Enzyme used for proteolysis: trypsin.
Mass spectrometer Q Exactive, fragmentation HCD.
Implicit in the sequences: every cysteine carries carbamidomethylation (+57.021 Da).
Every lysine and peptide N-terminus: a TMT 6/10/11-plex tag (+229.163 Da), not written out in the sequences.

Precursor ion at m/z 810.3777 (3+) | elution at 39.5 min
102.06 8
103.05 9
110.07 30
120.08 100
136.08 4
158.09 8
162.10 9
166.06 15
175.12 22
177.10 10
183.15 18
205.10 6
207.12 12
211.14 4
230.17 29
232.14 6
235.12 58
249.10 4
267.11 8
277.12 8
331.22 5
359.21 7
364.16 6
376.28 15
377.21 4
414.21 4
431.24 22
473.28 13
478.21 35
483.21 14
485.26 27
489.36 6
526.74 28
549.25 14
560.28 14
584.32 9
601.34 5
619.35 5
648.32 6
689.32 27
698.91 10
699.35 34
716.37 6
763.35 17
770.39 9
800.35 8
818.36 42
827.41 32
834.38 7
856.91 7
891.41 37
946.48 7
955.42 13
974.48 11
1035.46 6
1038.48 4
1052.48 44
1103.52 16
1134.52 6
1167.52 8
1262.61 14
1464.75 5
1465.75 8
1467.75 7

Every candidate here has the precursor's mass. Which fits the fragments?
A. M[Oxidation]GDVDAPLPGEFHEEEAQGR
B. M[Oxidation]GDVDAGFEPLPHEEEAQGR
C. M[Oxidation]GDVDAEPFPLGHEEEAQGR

Answer: B

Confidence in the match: 99%
Annotated peaks: 120.08: imm. F | 235.12: internal-PH | 1052.48: y9 | 818.36: y7 | 891.41: b7 | 478.21: y8++ | 699.35: b5-CH4SO | 827.41: b7-CH4SO | 110.07: imm. H | 230.17: whole tag | 526.74: y9++ | 689.32: y6 | 485.26: b3-CH4SO | 175.12: y1 | 431.24: y4 | 183.15: internal-PL-CO | 763.35: b5 | 1103.52: b9-CH4SO | 560.28: y5 | 1262.61: y11 | 549.25: b3 | 955.42: y8 | 207.12: internal-PH-CO | 974.48: b8-CH4SO | 177.10: internal-GF-CO | 584.32: b4-CH4SO | 770.39: b6-CH4SO | 102.06: imm. E | 267.11: internal-HE | 800.35: y7-H2O | 277.12: internal-FE | 1167.52: b9 | 158.09: y1-NH3 | 834.38: b6 | 648.32: b4 | 232.14: y2 | 1035.46: b17++ | 205.10: internal-GF | 364.16: internal-PHE | 1038.48: b8 | 249.10: internal-HE-H2O | 377.21: b1 | 414.21: y4-NH3 | 211.14: internal-PL